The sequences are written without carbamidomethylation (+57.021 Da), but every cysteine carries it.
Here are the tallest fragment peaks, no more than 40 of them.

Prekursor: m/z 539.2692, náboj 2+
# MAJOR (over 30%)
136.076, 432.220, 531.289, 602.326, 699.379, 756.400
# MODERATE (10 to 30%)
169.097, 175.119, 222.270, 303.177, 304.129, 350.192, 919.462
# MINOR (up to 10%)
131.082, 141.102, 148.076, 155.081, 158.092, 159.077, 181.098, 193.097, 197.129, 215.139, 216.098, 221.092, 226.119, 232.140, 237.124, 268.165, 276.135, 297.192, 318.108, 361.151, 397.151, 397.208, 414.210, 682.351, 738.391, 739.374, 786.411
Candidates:
  GTYGPAVEAGR (near certain, 99%)
Mods: none; Chemical formula: C46H72N14O16; Theoretical neutral mass: 1076.5251 Da; Precursor error: -1.1 ppm; Explained intensity: 90%; Cleavages seen: 9 of 10; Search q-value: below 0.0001; Residues whose order the peaks leave open: G1-T2
Fragment assignments: 175.119 = y1+ | 232.140 = y2+ | 303.177 = y3+ | 432.220 = y4+ | 531.289 = y5+ | 602.326 = y6+ | 699.379 = y7+ | 350.192 = y7++ | 756.400 = y8+ | 919.462 = y9+ | 159.077 = b2+ | 158.092 = y1-NH3+ | 414.210 = y4-H2O+ | 682.351 = y7-NH3+ | 738.391 = y8-H2O+ | 739.374 = y8-NH3+ | 304.129 = b3-H2O+ | 361.151 = b4-H2O+ | 131.082 = a2+ | 141.102 = int. PA-CO | 155.081 = int. GP | 169.097 = int. PA | 193.097 = int. YG-CO | 221.092 = int. YG | 226.119 = int. GPA | 268.165 = int. PAV | 397.208 = int. PAVE | 136.076 = immonium Y

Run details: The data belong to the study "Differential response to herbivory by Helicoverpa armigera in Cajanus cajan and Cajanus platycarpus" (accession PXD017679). The sample analysed here came from Cajanus cajan. Protease used: trypsin. Spectra were acquired on Q Exactive HF.